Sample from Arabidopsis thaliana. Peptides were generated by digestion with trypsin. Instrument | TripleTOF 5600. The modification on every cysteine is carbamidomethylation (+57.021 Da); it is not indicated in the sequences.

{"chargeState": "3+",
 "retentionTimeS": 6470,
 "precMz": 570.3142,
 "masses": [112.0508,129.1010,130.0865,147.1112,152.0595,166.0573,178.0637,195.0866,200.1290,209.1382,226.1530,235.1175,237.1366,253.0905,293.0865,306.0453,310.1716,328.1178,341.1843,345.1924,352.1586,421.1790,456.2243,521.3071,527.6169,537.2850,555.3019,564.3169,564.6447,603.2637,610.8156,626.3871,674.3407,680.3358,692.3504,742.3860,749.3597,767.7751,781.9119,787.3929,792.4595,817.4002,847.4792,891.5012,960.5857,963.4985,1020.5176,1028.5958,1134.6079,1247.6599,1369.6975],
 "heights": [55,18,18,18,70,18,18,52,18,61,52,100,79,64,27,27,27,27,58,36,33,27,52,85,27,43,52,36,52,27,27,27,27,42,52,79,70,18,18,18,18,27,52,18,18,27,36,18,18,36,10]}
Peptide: KPHVNIGTIGHVDHGK
Est. probability: 99%
Chemical formula: C75H121N25O21
Monoisotopic mass: 1707.9169 Da
Error: +2.3 ppm
Measured neutral mass: 1707.921 Da
Peak annotations: y1 = 147.1112; y4 = 456.2243; y6 = 692.3504; y7 = 749.3597; y9 = 963.4985; y10 = 1020.5176; y12 = 1247.6599; y14(2+) = 742.3860; y15(3+) = 527.6169; b2 = 226.1530; b8 = 847.4792; b15(2+) = 781.9119; y1-H2O = 129.1010; y1-NH3 = 130.0865; y5-H2O = 537.2850; y6-H2O = 674.3407; p-H2O(3+) = 564.3169; p-NH3(3+) = 564.6447; HVD internal = 352.1586